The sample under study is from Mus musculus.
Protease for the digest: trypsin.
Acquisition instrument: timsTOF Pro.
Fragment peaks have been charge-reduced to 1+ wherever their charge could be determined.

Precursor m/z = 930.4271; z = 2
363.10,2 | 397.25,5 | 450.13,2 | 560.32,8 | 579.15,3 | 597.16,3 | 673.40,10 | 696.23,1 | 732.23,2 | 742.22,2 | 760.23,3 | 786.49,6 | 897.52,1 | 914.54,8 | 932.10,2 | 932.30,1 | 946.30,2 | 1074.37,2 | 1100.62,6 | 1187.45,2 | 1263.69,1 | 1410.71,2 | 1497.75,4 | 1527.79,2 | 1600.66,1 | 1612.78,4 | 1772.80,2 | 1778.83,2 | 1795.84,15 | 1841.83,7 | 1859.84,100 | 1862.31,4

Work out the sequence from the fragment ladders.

Precursor m/z 930.4271, charge 2+, neutral mass 1858.840 Da.

y ions read from the C-terminal end; the starting point is water plus a proton (19.018):
y? 397.25: +378.23 = residues left unassigned
y? 560.32: +163.07 = Y
y? 673.40: +113.08 = L/I
y? 786.49: +113.09 = L/I
y? 914.54: +128.05 = Q
y? 1100.62: +186.08 = W
y? 1263.69: +163.07 = Y
y? 1410.71: +147.02 = M(+15.99)
y? 1497.75: +87.04 = S
y? 1612.78: +115.03 = D
y? 1772.80: +160.02 = C(+57.02)
MH+ minus the last y ion: 87.05 = S

b ions: N-terminus first, starting mass one proton (1.007):
b? 363.10: +362.09 = residues left unassigned
b? 450.13: +87.03 = S
b? 597.16: +147.03 = M(+15.99)
b? 760.23: +163.07 = Y
b? 946.30: +186.07 = W
b? 1074.37: +128.07 = Q
b? 1187.45: +113.08 = L/I
b? 1600.66: +413.21 = residues left unassigned
How far from the last b ion to MH+ minus water? 241.18 = possibly K + L/I

Across the two ladders, b 1600.66 to the complement of y 397.25: 137.06 = H

These singly charged ions give only part of the sequence: SC(+57.02)DSM(+15.99)YWQLLYH[241.18]. L = Leu or Ile.

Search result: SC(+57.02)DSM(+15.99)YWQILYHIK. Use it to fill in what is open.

IK weighs 241.179, for the gap of 241.18.
Whole peptide: calculated 1858.838 Da, measured 1858.840.

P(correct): 0.99
What each peak is: 363.10 = b3+, 397.25 = y3+, 450.13 = b4+, 560.32 = y4+, 579.15 = b5-H2O+, 597.16 = b5+, 673.40 = y5+, 696.23 = b6-CH4SO+, 732.23 = a6+, 742.22 = b6-H2O+, 760.23 = b6+, 786.49 = y6+, 897.52 = y7-NH3+, 914.54 = y7+, 946.30 = b7+, 1074.37 = b8+, 1100.62 = y8+, 1187.45 = b9+, 1263.69 = y9+, 1410.71 = y10+, 1497.75 = y11+, 1600.66 = b12+, 1612.78 = y12+, 1772.80 = y13+, 1859.84 = precursor+